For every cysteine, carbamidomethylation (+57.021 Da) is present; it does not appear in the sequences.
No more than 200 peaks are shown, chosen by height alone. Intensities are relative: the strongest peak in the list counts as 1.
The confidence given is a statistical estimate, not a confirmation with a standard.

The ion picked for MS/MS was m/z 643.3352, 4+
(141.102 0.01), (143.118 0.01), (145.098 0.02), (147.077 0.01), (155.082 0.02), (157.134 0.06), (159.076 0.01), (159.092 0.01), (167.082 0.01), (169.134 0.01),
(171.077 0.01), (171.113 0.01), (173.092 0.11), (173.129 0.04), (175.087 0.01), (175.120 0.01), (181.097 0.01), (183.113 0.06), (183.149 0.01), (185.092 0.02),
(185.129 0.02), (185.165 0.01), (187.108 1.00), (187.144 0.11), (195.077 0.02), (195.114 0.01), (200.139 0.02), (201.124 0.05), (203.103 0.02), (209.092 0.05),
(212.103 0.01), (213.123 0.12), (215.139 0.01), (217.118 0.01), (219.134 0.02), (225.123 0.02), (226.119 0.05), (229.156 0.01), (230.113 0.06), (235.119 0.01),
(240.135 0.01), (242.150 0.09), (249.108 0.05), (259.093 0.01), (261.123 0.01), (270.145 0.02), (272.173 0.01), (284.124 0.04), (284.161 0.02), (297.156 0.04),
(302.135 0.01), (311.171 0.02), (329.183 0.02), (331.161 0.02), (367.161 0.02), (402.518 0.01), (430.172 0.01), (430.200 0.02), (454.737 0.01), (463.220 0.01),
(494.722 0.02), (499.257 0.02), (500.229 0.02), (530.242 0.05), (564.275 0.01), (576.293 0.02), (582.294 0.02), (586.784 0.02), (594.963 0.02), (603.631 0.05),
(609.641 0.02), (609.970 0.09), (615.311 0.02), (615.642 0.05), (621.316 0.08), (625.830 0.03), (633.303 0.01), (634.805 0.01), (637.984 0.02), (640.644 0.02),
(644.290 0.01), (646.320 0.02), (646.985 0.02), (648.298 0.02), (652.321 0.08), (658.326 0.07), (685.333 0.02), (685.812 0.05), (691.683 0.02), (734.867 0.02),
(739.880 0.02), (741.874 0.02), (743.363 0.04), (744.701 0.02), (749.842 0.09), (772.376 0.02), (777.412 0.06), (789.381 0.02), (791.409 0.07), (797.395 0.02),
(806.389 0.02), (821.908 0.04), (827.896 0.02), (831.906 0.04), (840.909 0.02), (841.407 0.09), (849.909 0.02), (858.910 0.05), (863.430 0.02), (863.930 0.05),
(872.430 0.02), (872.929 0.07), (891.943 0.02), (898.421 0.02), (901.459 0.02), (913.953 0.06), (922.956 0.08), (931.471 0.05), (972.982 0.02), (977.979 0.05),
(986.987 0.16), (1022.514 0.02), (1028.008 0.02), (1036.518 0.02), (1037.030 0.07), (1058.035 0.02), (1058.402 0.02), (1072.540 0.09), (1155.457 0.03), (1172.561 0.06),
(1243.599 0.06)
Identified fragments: y2 +PA at 187.108 | b2 +AT at 173.092 | b3 +E at 302.135 | b7++ at 430.200 | b8++ +E at 494.722 | b9++ +A at 530.242 | b10 +L at 1172.561 | b10++ at 586.784 | b11 +A at 1243.599 | b14++ +KGD at 772.376 | b15++ +V at 821.908 | b16++ +T at 872.430 | b17++ +T at 922.956 | b17+++ at 615.642 | b18++ +Q at 986.987 | b18+++ at 658.326 | b19++ +V at 1036.518 | y3-H2O at 297.156 | b2-H2O at 155.082 | b3-H2O at 284.124 | b16-H2O++ at 863.430 | b17-H2O++ at 913.953 | b18-H2O++ at 977.979 | b19-NH3++ at 1028.008 | a2 at 145.098 | internal VA-CO at 143.118 | internal AL-CO at 157.134 | internal VA at 171.113 | internal VT-CO at 173.129 | internal VT-H2O at 183.113 | internal TT-H2O at 185.092 | internal AL at 185.129 | internal AK at 200.139 | internal VT at 201.124 | internal TT at 203.103 | internal TQ-H2O at 212.103 | internal QP at 226.119 | internal TQ at 230.113 | internal LQ at 242.150 | internal EE at 259.093 | internal TQV-H2O at 311.171 | internal TQV at 329.183 | internal TTQ at 331.161 | internal YHE at 430.172
Suggested sequence: ATEEKYHEALAKGDVTTQVALQPA
Posterior probability: 0.99
Competing matches: none in contention
Formula: C112H180N30O39; Precursor error: +3.6 ppm; Explained intensity: 51%; Bonds covered: 14 of 23; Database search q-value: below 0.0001; Taxon: Mus musculus

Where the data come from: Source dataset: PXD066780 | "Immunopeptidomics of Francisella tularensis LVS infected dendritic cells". No protease digestion was performed before the peptides were measured. The instrument in this experiment was Q Exactive.